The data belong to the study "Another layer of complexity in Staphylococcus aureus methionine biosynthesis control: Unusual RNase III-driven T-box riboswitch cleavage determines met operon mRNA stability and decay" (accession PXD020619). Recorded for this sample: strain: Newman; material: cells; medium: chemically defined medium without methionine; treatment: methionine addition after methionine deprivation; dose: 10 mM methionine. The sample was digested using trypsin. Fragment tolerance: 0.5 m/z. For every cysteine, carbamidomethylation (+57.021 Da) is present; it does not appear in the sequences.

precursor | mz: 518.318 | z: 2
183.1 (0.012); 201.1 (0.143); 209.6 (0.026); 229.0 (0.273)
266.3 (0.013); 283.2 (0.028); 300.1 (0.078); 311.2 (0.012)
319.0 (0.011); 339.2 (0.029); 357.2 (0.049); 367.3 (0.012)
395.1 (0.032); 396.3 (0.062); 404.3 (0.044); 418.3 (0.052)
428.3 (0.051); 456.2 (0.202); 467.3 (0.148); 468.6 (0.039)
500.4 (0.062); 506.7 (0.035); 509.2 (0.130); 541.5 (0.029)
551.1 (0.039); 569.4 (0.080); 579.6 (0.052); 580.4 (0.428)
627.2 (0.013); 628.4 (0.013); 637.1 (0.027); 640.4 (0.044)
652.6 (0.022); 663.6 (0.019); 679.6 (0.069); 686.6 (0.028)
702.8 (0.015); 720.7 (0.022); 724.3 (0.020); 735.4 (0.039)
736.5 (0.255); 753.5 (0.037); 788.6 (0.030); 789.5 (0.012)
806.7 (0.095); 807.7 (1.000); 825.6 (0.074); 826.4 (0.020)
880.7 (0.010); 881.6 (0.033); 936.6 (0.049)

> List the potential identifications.
VEAGVIAIQK(+8.01)
Match confidence: very high
Could also be: none

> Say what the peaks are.
807.7 = y8, 580.4 = y5, 229.0 = b2, 736.5 = y7, 456.2 = b5, 467.3 = y4, 201.1 = a2, 509.2 = parent-H2O++, 569.4 = b6, 300.1 = b3, 679.6 = y6, 396.3 = y3, 428.3 = a5, 357.2 = b4, 936.6 = y9, 404.3 = y8++, 640.4 = b7, 735.4 = b8-H2O, 753.5 = b8, 881.6 = b9, 541.5 = a6, 339.2 = b4-H2O, 283.2 = y2

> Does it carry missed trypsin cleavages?
Zero missed sites.

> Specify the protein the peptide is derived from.
Cell division protein FtsA (ftsA, P63764), residues 153 to 162.

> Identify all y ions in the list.
y2, y3, y4, y5, y6, y7, y8 and y9.

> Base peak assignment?
That peak, m/z 807.7, is y8: the last 8 residues (AGVIAIQK), charge 1+.